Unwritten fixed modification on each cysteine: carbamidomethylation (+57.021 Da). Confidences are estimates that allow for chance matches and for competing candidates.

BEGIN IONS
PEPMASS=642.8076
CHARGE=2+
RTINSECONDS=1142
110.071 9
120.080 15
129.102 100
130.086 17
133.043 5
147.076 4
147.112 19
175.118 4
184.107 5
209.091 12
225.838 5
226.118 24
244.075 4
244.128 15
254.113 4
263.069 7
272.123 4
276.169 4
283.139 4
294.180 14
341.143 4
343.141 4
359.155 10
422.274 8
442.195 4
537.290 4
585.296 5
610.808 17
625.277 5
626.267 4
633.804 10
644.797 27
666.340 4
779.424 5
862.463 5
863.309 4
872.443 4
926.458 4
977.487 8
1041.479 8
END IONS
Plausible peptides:
1. DKDM[+15.9949]LEDKFK (prob. 99%)
Mods: oxidation on M4 | Chemical formula: C55H89N13O20S | Calculated mass: 1283.6068 Da | Error: -4.7 ppm | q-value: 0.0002 | Source protein: Bromodomain-containing protein 7 (BRD7, Q9NPI1) | Organism: Homo sapiens | Observed mass: 1283.601 Da
Explained peaks:
y1-H2O 129.102
b2-H2O 226.118
y1 147.112
parent-CH4SO^2+ 610.808
y1-NH3 130.086
immonium F 120.080
b2 244.128
y2 294.180
b3 359.155
parent-H2O^2+ 633.804
y8 1041.479
y3 422.274
y8-CH4SO 977.487
y9^2+ 585.296
y7-CH4SO 862.463
y6 779.424
b3-H2O 341.143
y5 666.340
y2-H2O 276.169
y7 926.458

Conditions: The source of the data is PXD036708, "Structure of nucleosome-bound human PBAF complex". Species of origin: Homo sapiens. Conditions of this sample: strain: Expi293F; material: purified recombinant PBAF complex bound to acetylated nucleosome; treatment: DSS cross-linking with ADP-BeF3. Cleaved with trypsin. Instrument = Q Exactive; fragmentation = HCD.